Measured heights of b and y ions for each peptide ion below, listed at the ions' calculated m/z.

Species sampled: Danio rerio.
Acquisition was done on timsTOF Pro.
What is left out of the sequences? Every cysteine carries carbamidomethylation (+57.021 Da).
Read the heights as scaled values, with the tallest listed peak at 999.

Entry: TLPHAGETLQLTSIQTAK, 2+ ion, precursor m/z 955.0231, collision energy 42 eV
215.139 357 b2+
319.198 542 y3+
447.256 871 y4+
449.251 999 b4+
520.288 728 b5+
560.340 157 y5+
647.372 128 y6+
706.352 699 b7+
748.420 157 y7+
807.400 357 b8+
861.504 528 y8+
920.484 143 b9+
989.563 342 y9+
1048.542 128 b10+
1262.674 557 b12+
1389.758 500 y13+
1460.796 856 y14+
1462.790 128 b14+

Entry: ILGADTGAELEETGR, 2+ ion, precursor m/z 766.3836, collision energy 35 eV
227.175 603 b2+
232.140 145 y2+
284.197 390 b3+
333.188 132 y3+
355.234 534 b4+
462.231 848 y4+
470.261 521 b5+
571.309 251 b6+
591.273 936 y5+
628.330 364 b7+
699.367 283 b8+
704.357 999 y6+
828.410 371 b9+
833.400 270 y7+
904.437 327 y8+
941.494 132 b10+
961.458 748 y9+
1062.506 295 y10+
1070.536 63 b11+
1177.533 415 y11+
1199.579 151 b12+
1248.570 189 y12+
1305.592 327 y13+
1357.648 138 b14+
1418.676 57 y14+

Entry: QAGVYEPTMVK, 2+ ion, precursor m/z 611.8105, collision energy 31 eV
246.181 350 y2+
257.124 287 b3+
356.193 674 b4+
377.222 312 y3+
478.269 250 y4+
575.322 375 y5+
648.299 112 b6+
704.365 737 y6+
867.428 999 y7+
966.496 450 y8+
1023.518 337 y9+

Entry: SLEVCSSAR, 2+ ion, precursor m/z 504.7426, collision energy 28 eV
201.123 346 b2+
246.156 211 y2+
330.166 567 b3+
333.188 413 y3+
580.251 999 y5+
679.319 432 y6+
808.362 115 y7+

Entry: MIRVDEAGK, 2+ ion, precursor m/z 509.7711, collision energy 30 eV
204.134 87 y2+
275.171 340 y3+
401.233 213 b3+
404.214 270 y4+
500.301 140 b4+
519.241 143 y5+
615.328 370 b5+
618.309 133 y6+
744.371 999 b6+
774.410 186 y7+
815.408 180 b7+
872.429 220 b8+
887.495 77 y8+